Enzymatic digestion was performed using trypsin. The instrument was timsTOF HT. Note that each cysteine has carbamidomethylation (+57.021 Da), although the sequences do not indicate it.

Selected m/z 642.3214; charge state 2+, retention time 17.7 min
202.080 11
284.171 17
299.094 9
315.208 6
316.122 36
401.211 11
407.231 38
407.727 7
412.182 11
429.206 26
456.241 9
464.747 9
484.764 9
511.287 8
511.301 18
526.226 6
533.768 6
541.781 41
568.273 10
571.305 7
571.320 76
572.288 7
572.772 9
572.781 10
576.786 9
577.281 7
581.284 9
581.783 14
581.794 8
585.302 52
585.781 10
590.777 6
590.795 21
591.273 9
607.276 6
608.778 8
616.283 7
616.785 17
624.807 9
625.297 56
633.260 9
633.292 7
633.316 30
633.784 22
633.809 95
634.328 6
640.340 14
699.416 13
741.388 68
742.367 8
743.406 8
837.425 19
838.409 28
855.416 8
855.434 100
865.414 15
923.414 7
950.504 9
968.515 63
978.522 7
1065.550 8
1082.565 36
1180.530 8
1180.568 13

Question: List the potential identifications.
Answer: NSNLNTENIHK, confident

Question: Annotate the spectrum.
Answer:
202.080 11 b2
284.171 17 y2
299.094 9 b3-NH3
315.208 6 ?
316.122 36 b3
401.211 11 a4
407.231 38 ?
407.727 7 ?
412.182 11 b4-NH3
429.206 26 b4
456.241 9 ?
464.747 9 ?
484.764 9 y8++
511.287 8 ?
511.301 18 y4
526.226 6 b5-NH3
533.768 6 ?
541.781 41 y9++
568.273 10 ?
571.305 7 ?
571.320 76 ?
572.288 7 ?
572.772 9 ?
572.781 10 ?
576.786 9 y10-NH3++
577.281 7 ?
581.284 9 ?
581.783 14 ?
581.794 8 ?
585.302 52 y10++
585.781 10 ?
590.777 6 ?
590.795 21 ?
591.273 9 ?
607.276 6 ?
608.778 8 ?
616.283 7 ?
616.785 17 ?
624.807 9 ?
625.297 56 ?
633.260 9 ?
633.292 7 ?
633.316 30 p-H2O++
633.784 22 ?
633.809 95 p-NH3++
634.328 6 ?
640.340 14 y5
699.416 13 ?
741.388 68 y6
742.367 8 ?
743.406 8 ?
837.425 19 y7-H2O
838.409 28 y7-NH3
855.416 8 ?
855.434 100 y7
865.414 15 ?
923.414 7 ?
950.504 9 y8-H2O
968.515 63 y8
978.522 7 ?
1065.550 8 y9-NH3
1082.565 36 y9
1180.530 8 ?
1180.568 13 ?

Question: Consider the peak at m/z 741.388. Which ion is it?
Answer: Identity of m/z 741.388: y6 - the last 6 residues (TENIHK), charge 1+.

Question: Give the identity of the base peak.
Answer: m/z 855.434 represents y7, namely the last 7 residues (NTENIHK), charge 1+.

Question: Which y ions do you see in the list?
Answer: y2, y4, y5, y6, y7, y8, y9 and y10.